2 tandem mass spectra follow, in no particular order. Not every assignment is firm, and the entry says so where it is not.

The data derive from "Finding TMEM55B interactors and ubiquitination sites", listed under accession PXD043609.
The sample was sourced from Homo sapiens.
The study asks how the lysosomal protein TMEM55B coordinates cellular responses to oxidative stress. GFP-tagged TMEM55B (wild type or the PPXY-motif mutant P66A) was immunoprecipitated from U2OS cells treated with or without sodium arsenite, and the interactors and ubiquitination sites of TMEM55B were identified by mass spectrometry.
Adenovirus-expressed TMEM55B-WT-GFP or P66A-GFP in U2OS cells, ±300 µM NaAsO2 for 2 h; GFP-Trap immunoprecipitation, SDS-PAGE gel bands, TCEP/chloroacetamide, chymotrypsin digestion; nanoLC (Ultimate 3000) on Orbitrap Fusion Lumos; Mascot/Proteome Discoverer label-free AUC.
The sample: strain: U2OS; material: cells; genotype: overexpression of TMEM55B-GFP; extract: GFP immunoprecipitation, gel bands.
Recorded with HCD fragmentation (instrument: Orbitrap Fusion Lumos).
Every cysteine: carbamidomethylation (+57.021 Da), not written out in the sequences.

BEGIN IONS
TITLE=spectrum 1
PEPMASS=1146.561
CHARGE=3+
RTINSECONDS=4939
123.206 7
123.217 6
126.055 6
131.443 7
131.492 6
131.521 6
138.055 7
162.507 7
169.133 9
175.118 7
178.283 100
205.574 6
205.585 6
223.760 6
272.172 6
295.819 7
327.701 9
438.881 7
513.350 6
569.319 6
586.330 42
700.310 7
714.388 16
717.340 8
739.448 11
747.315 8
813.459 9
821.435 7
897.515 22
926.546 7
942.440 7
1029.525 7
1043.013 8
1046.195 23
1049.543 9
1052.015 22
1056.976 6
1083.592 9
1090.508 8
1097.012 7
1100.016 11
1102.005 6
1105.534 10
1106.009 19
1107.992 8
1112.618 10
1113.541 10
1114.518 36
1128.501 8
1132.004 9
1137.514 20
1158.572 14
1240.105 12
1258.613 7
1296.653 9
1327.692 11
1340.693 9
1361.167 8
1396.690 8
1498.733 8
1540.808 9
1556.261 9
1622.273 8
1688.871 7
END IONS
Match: VPMNGFAELYGSN(+0.98)GPQSFTVEQWGTPEKLPR - 45% or VPMNGFAELYGSNGPQ(+0.98)SFTVEQWGTPEKLPR - 30% or another sequence or form - 25%
Localization is not certain.
Observed mass: 3436.661 Da
Ion assignments, assuming the first: 169.133 a_2; 175.118 y_1; 272.172 y_2; 513.350 y_4; 700.310 b_7-17; 717.340 b_7; 739.448 y_6; 897.515 y_8; 942.440 b_9-17; 1083.592 y_9; 1158.572 y_21^2; 1240.105 y_22^2; 1296.653 y_23^2; 1340.693 y_11; 1361.167 y_24^2; 1396.690 y_25^2; 1498.733 y_27^2; 1540.808 y_13

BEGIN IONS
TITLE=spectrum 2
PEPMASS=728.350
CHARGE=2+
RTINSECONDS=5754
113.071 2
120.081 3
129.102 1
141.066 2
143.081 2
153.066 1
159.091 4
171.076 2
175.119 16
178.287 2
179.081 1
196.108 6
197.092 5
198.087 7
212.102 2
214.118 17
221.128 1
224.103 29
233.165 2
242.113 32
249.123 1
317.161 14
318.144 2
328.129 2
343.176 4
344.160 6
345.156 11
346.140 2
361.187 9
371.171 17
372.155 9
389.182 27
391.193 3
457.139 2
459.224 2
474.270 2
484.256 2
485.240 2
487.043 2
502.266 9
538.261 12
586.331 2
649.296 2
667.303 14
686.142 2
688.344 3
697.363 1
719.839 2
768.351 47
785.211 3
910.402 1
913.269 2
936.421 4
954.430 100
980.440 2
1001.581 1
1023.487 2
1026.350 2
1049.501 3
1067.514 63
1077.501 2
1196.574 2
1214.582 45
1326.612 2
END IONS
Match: (+26.02)-NTFLWTEFTDR - 75% or another sequence or form - 25%
Observed mass: 1454.685 Da
Ion assignments: 113.071 a_1; 120.081 immonium F; 141.066 b_1; 159.091 immonium W; 175.119 y_1; 214.118 a_2; 221.128 int(TF-28); 224.103 b_2-18; 242.113 b_2; 249.123 int(TF); 361.187 a_3; 371.171 b_3-18; 372.155 b_3-17; 389.182 b_3; 391.193 y_3; 474.270 a_4; 484.256 b_4-18; 485.240 b_4-17; 502.266 b_4; 538.261 y_4; 649.296 y_5-18; 667.303 y_5; 688.344 b_5; 719.839 prec-17^2; 768.351 y_6; 936.421 y_7-18; 954.430 y_7; 1049.501 y_8-18; 1067.514 y_8; 1196.574 y_9-18; 1214.582 y_9